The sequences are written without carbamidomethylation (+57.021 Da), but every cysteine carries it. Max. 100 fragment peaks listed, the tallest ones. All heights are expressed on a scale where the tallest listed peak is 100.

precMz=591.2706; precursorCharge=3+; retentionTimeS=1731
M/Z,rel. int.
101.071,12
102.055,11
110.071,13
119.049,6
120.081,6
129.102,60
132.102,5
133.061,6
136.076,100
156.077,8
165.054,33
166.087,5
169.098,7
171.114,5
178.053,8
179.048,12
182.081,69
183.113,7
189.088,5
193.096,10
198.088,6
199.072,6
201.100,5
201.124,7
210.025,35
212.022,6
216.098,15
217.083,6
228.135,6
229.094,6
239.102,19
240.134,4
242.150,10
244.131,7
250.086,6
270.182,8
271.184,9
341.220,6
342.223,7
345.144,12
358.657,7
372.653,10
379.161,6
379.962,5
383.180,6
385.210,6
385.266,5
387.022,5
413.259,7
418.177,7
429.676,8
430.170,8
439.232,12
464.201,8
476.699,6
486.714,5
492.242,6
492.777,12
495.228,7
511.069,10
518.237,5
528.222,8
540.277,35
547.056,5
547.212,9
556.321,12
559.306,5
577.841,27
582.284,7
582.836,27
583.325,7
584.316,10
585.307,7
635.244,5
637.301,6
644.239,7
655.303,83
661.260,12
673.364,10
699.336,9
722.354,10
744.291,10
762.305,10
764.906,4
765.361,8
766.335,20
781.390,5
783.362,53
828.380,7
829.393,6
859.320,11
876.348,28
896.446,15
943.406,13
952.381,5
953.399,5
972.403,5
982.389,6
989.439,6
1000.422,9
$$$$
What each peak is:
ion	m/z
immonium Q	101.071
immonium E	102.055
immonium Y	136.076
y1	182.081
int. DT-CO	189.088
int. NT-H2O	198.088
int. DT-H2O	199.072
int. NT	216.098
int. DT	217.083
int. NL	228.135
int. LQ	242.150
b6-H2O 2+	372.653
y6-H2O 2+	383.180
b3	418.177
b7-H2O 2+	429.676
b7-NH3 2+	430.170
y3	439.232
b8-NH3 2+	486.714
b8 2+	495.228
y4	540.277
b4	547.212
y5-H2O	637.301
b5-NH3	644.239
y5	655.303
b5	661.260
b6-H2O	744.291
b6	762.305
y6-H2O	765.361
y6-NH3	766.335
y6	783.362
b7-NH3	859.320
b7	876.348
y7	896.446
b8-NH3	972.403
b8	989.439
Possible peptides:
#1 KCEENTNLQDTTRY (near certain)
Elemental formula: C71H114N22O29S | Calculated monoisotopic mass: 1770.7843 Da | Precursor neutral mass: 1770.790 Da | Termini: one end was not made by the enzyme

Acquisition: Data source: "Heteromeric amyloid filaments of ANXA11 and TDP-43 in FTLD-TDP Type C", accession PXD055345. The material is from Homo sapiens. The enzyme used for digestion was chymotrypsin. The fragmentation method was HCD, and the measurements were made on Q Exactive Plus.